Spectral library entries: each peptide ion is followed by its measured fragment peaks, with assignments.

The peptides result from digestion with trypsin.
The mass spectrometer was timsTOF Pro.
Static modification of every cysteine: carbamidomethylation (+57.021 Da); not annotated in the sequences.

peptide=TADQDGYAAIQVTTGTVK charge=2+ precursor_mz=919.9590
227.065:5.4
244.098:4.7
342.094:4.3
347.237:4.7
399.136:4.7
404.253:4.5 <y4>
416.177:5.4 <b4>
434.187:4.0
505.302:7.7 <y5>
526.289:5.8
531.200:18.3 <b5>
551.205:6.4
570.233:11.6
571.204:5.5 <b6-NH3>
578.218:4.4
588.220:5.1 <b6>
606.338:15.3 <y6>
649.242:5.9
672.245:6.1
698.697:5.5
705.275:5.1
705.410:7.0 <y7>
706.413:12.1
719.329:4.8
723.298:11.7
726.429:8.1
733.272:12.1 <b7-H2O>
734.269:28.7 <b7-NH3>
751.280:24.7 <b7>
787.286:6.0
794.337:6.3
804.312:17.8 <b8-H2O>
815.462:8.6 <y8-H2O>
822.324:13.4 <b8>
833.465:22.6 <y8>
833.908:10.7 <y16++>
835.413:14.0
838.904:5.3
861.308:5.0
875.354:8.0 <b9-H2O>
893.354:20.8 <b9>
895.356:6.9
912.938:4.4
946.545:32.2 <y9>
949.559:4.5
964.407:4.0
972.397:4.2
1006.442:10.3 <b10>
1017.580:58.2 <y10>
1020.599:5.9
1071.597:7.4 <y11-NH3>
1088.619:50.5 <y11>
1105.578:4.3
1215.544:4.8 <b12-H2O>
1251.693:16.5 <y12>
1267.718:3.9
1308.718:17.2 <y13>
1420.661:4.9
1423.729:18.2 <y14>
1426.756:5.2
1551.795:12.2 <y15>
1666.804:5.5 <y16>
1820.867:21.6
1838.894:100.0 <p>
Confidence: 99%

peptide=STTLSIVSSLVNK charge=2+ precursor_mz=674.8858
284.160:7.3
358.189:9.2
367.389:7.4
385.201:14.0 <b4-H2O>
409.207:8.2
454.219:16.2
458.299:8.4
461.249:8.3
472.239:34.1 <b5-H2O>
473.307:11.9 <y4>
486.658:8.1
490.249:7.0 <b5>
492.151:8.8
500.295:8.2
507.622:10.1
511.660:7.0
524.288:7.6
550.305:8.2
551.624:12.9
560.344:11.9 <y5>
561.564:15.5
571.273:18.7
571.837:18.8 <y11-H2O++>
575.558:7.3
582.630:9.6
585.621:8.3
592.619:6.9
597.585:9.1
599.373:8.7
600.603:7.2
608.296:6.9
622.317:11.0
631.873:9.9
646.342:10.4
647.359:30.2
649.366:11.2
682.404:8.4
685.386:18.7
690.361:8.1
696.399:9.3
697.266:7.1
701.420:9.9
746.439:89.6 <y7>
762.395:16.2
789.432:11.9 <b8>
813.473:9.8
817.506:6.9
841.506:10.2 <y8-H2O>
859.514:19.1 <y8>
875.452:8.0
898.326:9.9
946.548:100.0 <y9>
948.561:10.8
953.504:7.1
981.464:13.7
1008.470:11.5
1016.499:7.2
1037.485:9.1
1059.628:11.6 <y10>
1061.630:7.3
1115.603:12.1
1123.563:8.1
1160.670:15.8 <y11>
1332.755:21.0
Confidence: 99%